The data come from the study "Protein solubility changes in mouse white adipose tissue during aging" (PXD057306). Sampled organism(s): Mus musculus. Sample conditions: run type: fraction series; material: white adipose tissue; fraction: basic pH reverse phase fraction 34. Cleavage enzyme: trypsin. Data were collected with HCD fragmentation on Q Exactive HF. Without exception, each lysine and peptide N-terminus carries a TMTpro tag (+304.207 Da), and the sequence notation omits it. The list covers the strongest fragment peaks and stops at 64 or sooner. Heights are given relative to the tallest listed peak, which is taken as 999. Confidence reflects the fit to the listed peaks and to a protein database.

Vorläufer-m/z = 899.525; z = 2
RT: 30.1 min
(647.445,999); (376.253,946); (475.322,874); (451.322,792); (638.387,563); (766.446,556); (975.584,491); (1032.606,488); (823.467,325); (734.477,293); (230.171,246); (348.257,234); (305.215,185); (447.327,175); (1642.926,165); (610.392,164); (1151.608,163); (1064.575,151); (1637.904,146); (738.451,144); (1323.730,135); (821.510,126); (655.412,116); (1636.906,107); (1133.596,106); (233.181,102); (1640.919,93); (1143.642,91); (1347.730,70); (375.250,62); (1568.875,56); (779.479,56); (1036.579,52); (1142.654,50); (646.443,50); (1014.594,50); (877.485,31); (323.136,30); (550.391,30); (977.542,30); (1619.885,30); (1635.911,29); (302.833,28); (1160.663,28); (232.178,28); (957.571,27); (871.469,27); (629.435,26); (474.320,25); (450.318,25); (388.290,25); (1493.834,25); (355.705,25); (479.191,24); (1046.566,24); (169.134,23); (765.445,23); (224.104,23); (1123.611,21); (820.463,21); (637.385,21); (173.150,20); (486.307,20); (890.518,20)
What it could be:
- AVYQGPGSSPVK, 0.99
Chemical formula: C69[13C]14H134N16[15N]4O23 | Intensity explained: 83% | Bonds covered: 10 of 11 | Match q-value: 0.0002 | Organism: Mus musculus
Matched peaks:
(647.445,999) "y3"; (376.253,946) "b1"; (475.322,874) "b2"; (451.322,792) "y1"; (638.387,563) "b3"; (766.446,556) "b4"; (975.584,491) "y7"; (1032.606,488) "y8"; (823.467,325) "b5"; (734.477,293) "y4"; (230.171,246) "unassigned"; (348.257,234) "a1"; (305.215,185) "whole tag"; (447.327,175) "a2"; (1642.926,165) "unassigned"; (610.392,164) "a3"; (1151.608,163) "b9"; (1064.575,151) "b8"; (1637.904,146) "unassigned"; (738.451,144) "a4"; (1323.730,135) "y10"; (821.510,126) "y5"; (655.412,116) "unassigned"; (1636.906,107) "unassigned"; (1133.596,106) "b9-H2O"; (233.181,102) "unassigned"; (1640.919,93) "unassigned"; (1143.642,91) "y9-NH3"; (1347.730,70) "b11"; (375.250,62) "unassigned"; (1568.875,56) "unassigned"; (779.479,56) "unassigned"; (1036.579,52) "a8"; (1142.654,50) "y9-H2O"; (646.443,50) "unassigned"; (1014.594,50) "y8-H2O"; (877.485,31) "unassigned"; (323.136,30) "unassigned"; (550.391,30) "y2"; (977.542,30) "b7"; (1619.885,30) "unassigned"; (1635.911,29) "unassigned"; (302.833,28) "unassigned"; (1160.663,28) "y9"; (232.178,28) "unassigned"; (957.571,27) "y7-H2O"; (871.469,27) "unassigned"; (629.435,26) "y3-H2O"; (474.320,25) "unassigned"; (450.318,25) "unassigned"; (388.290,25) "unassigned"; (1493.834,25) "unassigned"; (355.705,25) "unassigned"; (479.191,24) "unassigned"; (1046.566,24) "b8-H2O"; (169.134,23) "unassigned"; (765.445,23) "unassigned"; (224.104,23) "unassigned"; (1123.611,21) "a9"; (820.463,21) "unassigned"; (637.385,21) "unassigned"; (173.150,20) "unassigned"; (486.307,20) "unassigned"; (890.518,20) "precursor-H2O 2+"